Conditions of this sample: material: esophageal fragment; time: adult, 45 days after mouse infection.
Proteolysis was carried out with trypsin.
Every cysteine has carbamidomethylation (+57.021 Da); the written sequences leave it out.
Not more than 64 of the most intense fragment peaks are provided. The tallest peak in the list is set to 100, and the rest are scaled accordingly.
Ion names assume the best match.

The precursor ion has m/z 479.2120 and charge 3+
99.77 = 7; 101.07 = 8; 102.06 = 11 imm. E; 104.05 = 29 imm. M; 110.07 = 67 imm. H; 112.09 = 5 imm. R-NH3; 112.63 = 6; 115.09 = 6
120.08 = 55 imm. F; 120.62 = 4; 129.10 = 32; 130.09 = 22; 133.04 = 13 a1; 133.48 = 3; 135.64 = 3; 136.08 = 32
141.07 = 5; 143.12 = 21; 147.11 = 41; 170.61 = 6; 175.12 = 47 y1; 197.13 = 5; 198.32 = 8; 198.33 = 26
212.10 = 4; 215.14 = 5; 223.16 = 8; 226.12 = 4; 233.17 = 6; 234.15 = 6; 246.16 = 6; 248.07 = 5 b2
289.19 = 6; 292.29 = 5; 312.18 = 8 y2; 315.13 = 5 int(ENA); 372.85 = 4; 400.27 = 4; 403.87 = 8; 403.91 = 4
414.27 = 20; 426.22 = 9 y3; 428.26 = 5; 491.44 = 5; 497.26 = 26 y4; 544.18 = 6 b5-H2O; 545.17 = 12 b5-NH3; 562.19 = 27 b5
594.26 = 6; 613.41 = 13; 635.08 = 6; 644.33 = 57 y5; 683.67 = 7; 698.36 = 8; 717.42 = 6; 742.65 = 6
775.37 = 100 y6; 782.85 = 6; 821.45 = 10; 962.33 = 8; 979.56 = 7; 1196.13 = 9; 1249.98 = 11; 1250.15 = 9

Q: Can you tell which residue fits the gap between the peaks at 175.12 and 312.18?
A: For a gap of 137.06, the match is histidine (H), with residue mass 137.06.

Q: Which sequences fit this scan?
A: CSENAVMFANHR
Match confidence: almost certain

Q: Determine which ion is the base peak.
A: The ion at m/z 775.37 is y6, corresponding to the last 6 residues (MFANHR), charge 1+.

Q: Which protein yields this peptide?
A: Heterogeneous nuclear ribonucleoprotein l (Hnrnp l), putative (C4QB35), residues 83 to 94.

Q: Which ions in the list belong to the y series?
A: y1, y2, y3, y4, y5 and y6.

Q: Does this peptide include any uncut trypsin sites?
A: No missed cleavages.